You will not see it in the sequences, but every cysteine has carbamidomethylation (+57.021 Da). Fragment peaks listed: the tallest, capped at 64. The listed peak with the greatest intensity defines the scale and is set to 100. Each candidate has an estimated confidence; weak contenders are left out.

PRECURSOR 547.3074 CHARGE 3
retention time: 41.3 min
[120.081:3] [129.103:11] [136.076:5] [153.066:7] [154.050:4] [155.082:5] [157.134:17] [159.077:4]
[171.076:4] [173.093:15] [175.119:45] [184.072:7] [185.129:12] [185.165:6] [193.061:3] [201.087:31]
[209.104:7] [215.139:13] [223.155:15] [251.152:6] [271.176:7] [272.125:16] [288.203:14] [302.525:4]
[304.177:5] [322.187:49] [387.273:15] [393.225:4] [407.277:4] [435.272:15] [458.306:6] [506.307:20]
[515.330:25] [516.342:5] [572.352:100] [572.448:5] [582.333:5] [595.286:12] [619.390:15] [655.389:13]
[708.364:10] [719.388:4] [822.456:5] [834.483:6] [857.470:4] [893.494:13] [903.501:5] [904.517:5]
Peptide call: IAHIALTGGSM[+15.9949]GGAVLR, 45%; else LAHIALTGGSM[+15.9949]GGAVLR, 45%
The I/L forms fit the peaks equally well.
Neutral mass: 1638.900 Da
Peak assignments for the first candidate:
- a2, 157.134
- int TG, 159.077
- y1, 175.119
- b2, 185.129
- int AH, 209.104
- int LT, 215.139
- int HI-CO, 223.155
- int HI, 251.152
- y2-NH3, 271.176
- y2, 288.203
- b3-H2O, 304.177
- b3, 322.187
- y3, 387.273
- int AHIA, 393.225
- a4, 407.277
- b4, 435.272
- y4, 458.306
- b5, 506.307
- y5, 515.330
- y6, 572.352
- b6, 619.390
- y7-CH4SO, 655.389
- y7, 719.388
- b9, 834.483
- b10-H2O, 903.501

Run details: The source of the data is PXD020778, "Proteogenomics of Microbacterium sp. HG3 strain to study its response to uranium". Sample species: Microbacterium sp. Recorded for this sample: strain: HG3. Proteolytic enzyme: trypsin. For these measurements the instrument was Q Exactive HF.